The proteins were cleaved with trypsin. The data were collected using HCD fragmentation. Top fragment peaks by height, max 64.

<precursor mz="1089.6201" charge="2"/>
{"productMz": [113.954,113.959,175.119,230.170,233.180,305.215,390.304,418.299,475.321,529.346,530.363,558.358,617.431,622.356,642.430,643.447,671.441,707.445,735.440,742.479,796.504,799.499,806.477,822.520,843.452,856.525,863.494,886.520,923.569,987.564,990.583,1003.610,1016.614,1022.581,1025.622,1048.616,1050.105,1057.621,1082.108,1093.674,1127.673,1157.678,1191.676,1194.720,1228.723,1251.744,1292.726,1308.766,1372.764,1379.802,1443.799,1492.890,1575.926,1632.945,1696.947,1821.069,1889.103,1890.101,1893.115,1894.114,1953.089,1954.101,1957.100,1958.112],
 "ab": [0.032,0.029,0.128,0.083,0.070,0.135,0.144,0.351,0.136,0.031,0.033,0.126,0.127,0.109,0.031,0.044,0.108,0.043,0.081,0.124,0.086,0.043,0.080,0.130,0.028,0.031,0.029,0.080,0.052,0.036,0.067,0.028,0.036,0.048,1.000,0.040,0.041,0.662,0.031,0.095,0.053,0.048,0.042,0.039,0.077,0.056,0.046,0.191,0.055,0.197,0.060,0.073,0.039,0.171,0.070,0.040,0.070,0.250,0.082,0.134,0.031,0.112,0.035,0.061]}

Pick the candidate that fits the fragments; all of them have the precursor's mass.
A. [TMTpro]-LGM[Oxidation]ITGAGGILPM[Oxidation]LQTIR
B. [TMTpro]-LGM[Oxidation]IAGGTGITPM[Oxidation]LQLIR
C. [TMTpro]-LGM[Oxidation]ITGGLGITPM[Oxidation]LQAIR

Answer B: [TMTpro]-LGM[Oxidation]IAGGTGITPM[Oxidation]LQLIR.

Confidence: very high, 99%
Peak identities:
mz,ion
175.119,y1
305.215,whole tag
390.304,a1
418.299,b1
475.321,b2
529.346,y4
558.358,b3-CH4SO
622.356,b3
642.430,y5
671.441,b4-CH4SO
707.445,a4
735.440,b4
742.479,b5-CH4SO
799.499,b6-CH4SO
806.477,b5
822.520,y7-CH4SO
843.452,y16-H2O++
856.525,b7-CH4SO
863.494,b6
886.520,y7
923.569,y8-CH4SO
987.564,y8
1057.621,precursor-CH4SO++
1093.674,y10-CH4SO
1127.673,b10-CH4SO
1157.678,y10
1191.676,b10
1194.720,y11-CH4SO
1228.723,b11-CH4SO
1251.744,y12-CH4SO
1292.726,b11
1308.766,y13-CH4SO
1372.764,y13
1379.802,y14-CH4SO
1443.799,y14
1492.890,y15-CH4SO
1696.947,y17-CH4SO